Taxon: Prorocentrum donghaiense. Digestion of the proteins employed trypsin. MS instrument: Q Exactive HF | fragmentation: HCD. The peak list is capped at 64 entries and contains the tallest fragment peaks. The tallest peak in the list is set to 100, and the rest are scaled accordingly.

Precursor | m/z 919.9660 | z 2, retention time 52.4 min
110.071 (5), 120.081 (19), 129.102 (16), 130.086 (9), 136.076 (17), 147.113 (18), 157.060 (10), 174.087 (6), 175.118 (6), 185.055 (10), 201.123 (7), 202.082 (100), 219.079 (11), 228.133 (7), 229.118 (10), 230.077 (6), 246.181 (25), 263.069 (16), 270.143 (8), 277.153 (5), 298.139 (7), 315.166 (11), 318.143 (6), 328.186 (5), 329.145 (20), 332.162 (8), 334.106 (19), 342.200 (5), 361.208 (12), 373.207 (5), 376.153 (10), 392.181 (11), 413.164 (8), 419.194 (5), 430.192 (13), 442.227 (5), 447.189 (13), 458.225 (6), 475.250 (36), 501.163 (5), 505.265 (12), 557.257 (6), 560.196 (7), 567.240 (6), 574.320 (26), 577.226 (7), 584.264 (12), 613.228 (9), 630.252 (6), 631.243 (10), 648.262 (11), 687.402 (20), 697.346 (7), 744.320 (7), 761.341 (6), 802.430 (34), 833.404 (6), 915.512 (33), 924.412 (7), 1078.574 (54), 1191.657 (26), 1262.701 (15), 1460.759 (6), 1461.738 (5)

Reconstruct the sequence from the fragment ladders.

The precursor, m/z 919.9660 with charge state 2+, has neutral mass 1837.917 Da.

y series, C-terminal end first, starting from the mass of water plus a proton (19.018):
y1 147.113: +128.095 = K
y2 246.181: +99.068 = V
y3 361.208: +115.027 = D
y4 475.250: +114.042 = N
y5 574.320: +99.070 = V
y6 687.402: +113.082 = L/I
y7 802.430: +115.028 = D
y8 915.512: +113.082 = L/I
y9 1078.574: +163.062 = Y
y10 1191.657: +113.083 = L/I
y11 1262.701: +71.044 = A
From: last y ion; to: whole peptide (MH+); difference: 576.22 = a gap (residues unknown)

b series, read from the N-terminus, beginning at a proton (1.007):
b2 202.082: +201.075 = a gap that may be N + S (this step gives no order)
b3 315.166: +113.084 = L/I
b4 430.192: +115.026 = D
b5 577.226: +147.034 = M(+15.99)
b6 648.262: +71.036 = A
b7 761.341: +113.079 = L/I
b8 924.412: +163.071 = Y

These singly charged ions give only part of the sequence: <201.075>LDM(ox)ALYLDLVNDVK. L = Leu or Ile.

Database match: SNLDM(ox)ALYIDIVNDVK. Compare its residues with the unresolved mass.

SN accounts for the 201.075 gap (calc. 201.075).
Whole peptide: calculated 1837.913 Da, measured 1837.917.

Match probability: 99%
Fragment ions: 129.102 y1-H2O, 130.086 y1-NH3, 136.076 immonium Y, 147.113 y1, 174.087 a2, 185.055 b2-NH3, 201.123 int LD-CO, 202.082 b2, 219.079 int M(ox)A, 228.133 int NL, 229.118 int LD, 230.077 int ND, 246.181 y2, 263.069 int DM(ox), 277.153 int LY, 298.139 b3-NH3, 315.166 b3, 328.186 int DIV, 329.145 int VND, 332.162 int M(ox)AL, 334.106 int DM(ox)A, 342.200 int IDI, 361.208 y3, 376.153 int LDM(ox), 392.181 int YID, 413.164 b4-NH3, 430.192 b4, 442.227 int DIVN, 447.189 int LDM(ox)A, 458.225 y4-NH3, 475.250 y4, 505.265 int LYID, 560.196 b5-NH3, 574.320 y5, 577.226 b5, 584.264 b6-CH4SO, 630.252 b6-H2O, 631.243 b6-NH3, 648.262 b6, 687.402 y6, 697.346 b7-CH4SO, 744.320 b7-NH3, 761.341 b7, 802.430 y7, 915.512 y8, 924.412 b8, 1078.574 y9, 1191.657 y10, 1262.701 y11, 1460.759 y13-CH4SO